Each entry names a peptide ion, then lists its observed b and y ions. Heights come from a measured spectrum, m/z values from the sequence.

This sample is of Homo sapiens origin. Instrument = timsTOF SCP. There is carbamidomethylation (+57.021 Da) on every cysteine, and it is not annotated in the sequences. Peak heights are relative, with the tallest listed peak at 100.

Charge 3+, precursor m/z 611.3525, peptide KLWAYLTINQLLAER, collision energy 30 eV
375.199   70 (y3+)
428.266   67 (b3+)
488.283   75 (y4+)
499.303   32 (b4+)
552.316   42 (b9++)
601.367   61 (y5+)
616.345   100 (b10++)
662.366   55 (b5+)
729.425   29 (y6+)
729.429   55 (b12++)
775.450   39 (b6+)
843.468   62 (y7+)
876.498   76 (b7+)
1103.625   43 (b9+)
1170.684   42 (y10+)

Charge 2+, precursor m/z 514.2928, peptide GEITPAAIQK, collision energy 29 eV
300.155   100 (b3+)
401.203   98 (b4+)
459.293   63 (y4+)
627.382   52 (y6+)
841.514   51 (y8+)

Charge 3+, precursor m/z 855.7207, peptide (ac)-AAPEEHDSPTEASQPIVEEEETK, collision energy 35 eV
248.160   14 (y2+)
377.203   32 (y3+)
382.669   16 (y6++)
411.187   15 (b4+)
488.704   23 (b9++)
488.745   25 (y8++)
506.246   26 (y4+)
537.272   90 (y9++)
539.228   16 (b10++)
540.230   25 (b5+)
601.301   12 (y10++)
603.749   31 (b11++)
635.288   27 (y5+)
639.268   100 (b12++)
644.817   21 (y11++)
677.289   12 (b6+)
682.784   91 (b13++)
744.857   18 (y13++)
746.813   16 (b14++)
764.331   14 (y6+)
792.316   14 (b7+)
795.339   23 (b15++)
843.907   18 (y15++)
851.881   23 (b16++)
863.399   18 (y7+)
879.348   36 (b8+)
901.416   21 (b17++)
965.937   18 (b18++)
976.401   7 (b9+)
976.483   16 (y8+)
1073.536   82 (y9+)
1077.448   4 (b10+)
1191.035   15 (y21++)
1201.595   13 (y10+)
1206.491   19 (b11+)
1226.554   17 (y22++)
1277.528   18 (b12+)
1288.627   10 (y11+)
1364.560   6 (b13+)
1492.619   2 (b14+)

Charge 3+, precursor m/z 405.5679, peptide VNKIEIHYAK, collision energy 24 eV
316.182   100 (y5++)
381.213   54 (y3+)
417.745   71 (b7++)
437.245   75 (y7++)
455.298   42 (b4+)
501.293   70 (y8++)
518.272   62 (y4+)
558.314   72 (y9++)
584.340   31 (b5+)
631.356   67 (y5+)
760.399   35 (y6+)
834.483   25 (b7+)
873.483   48 (y7+)

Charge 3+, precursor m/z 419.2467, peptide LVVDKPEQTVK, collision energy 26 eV
347.229   33 (y3+)
351.195   78 (y6++)
415.243   66 (y7++)
472.756   70 (y8++)
475.287   23 (y4+)
522.290   100 (y9++)
571.824   48 (y10++)
604.330   17 (y5+)
701.383   82 (y6+)
829.478   42 (y7+)
944.505   60 (y8+)

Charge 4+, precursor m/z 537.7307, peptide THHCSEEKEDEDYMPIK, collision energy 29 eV
357.250   91 (y3+)
376.173   84 (b3+)
488.290   83 (y4+)
691.768   100 (b11++)
749.281   87 (b12++)
752.278   56 (b6+)
766.380   63 (y6+)